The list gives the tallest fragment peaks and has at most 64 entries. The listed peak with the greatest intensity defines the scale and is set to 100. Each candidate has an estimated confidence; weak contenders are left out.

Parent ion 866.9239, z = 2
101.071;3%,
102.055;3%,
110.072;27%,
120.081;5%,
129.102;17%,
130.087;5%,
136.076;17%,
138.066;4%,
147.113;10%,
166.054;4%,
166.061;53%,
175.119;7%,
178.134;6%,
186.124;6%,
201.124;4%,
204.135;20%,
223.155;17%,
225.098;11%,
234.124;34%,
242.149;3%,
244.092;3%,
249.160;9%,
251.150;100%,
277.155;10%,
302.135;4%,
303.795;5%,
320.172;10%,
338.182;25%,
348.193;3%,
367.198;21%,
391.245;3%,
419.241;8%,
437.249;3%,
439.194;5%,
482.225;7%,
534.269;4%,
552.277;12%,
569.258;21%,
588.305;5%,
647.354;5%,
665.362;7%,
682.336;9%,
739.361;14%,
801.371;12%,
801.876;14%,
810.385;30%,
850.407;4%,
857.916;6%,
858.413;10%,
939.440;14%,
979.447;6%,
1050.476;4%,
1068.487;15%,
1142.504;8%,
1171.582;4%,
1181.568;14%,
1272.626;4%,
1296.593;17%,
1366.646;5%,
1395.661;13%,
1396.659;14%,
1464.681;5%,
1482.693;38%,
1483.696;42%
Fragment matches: 102.055 is immonium E | 110.072 is immonium H | 129.102 is y(1)-18 | 130.087 is y(1)-17 | 136.076 is immonium Y | 147.113 is y(1) | 186.124 is y(2)-18 | 201.124 is internal-LS | 204.135 is y(2) | 223.155 is a(2) | 225.098 is internal-HS | 242.149 is internal-AGL | 251.150 is b(2) | 302.135 is internal-SVD | 320.172 is b(3)-18 | 338.182 is b(3) | 367.198 is y(3) | 419.241 is b(4)-18 | 437.249 is b(4) | 439.194 is internal-HSVD | 482.225 is y(4) | 534.269 is b(5)-18 | 552.277 is b(5) | 569.258 is y(5) | 647.354 is b(6)-18 | 665.362 is b(6) | 682.336 is y(6) | 739.361 is y(7) | 801.371 is y(15)-18^2 | 801.876 is y(15)-18^2 13C | 857.916 is prec-18^2 | 858.413 is prec-17^2 | 939.440 is y(9) | 1050.476 is y(10)-18 | 1068.487 is y(10) | 1181.568 is y(11) | 1296.593 is y(12) | 1366.646 is b(13) | 1395.661 is y(13) | 1396.659 is y(13) 13C | 1464.681 is y(14)-18 | 1482.693 is y(14) | 1483.696 is y(14) 13C
Peptide call: IHSVDIEEAGLSDYGK
Probability correct: 99%
Mods: none
Calculated mass: 1731.8315 Da
Error: +1.0 ppm
Cleavages seen: 13 of 15
Measured neutral mass: 1731.833 Da

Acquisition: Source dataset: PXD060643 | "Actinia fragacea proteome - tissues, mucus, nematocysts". Taxon: Actinia fragacea. The sample: extract: SDT buffer protein extract, trypsin digest. For digestion, trypsin was used. MS/MS on Q Exactive HF, fragmentation by HCD.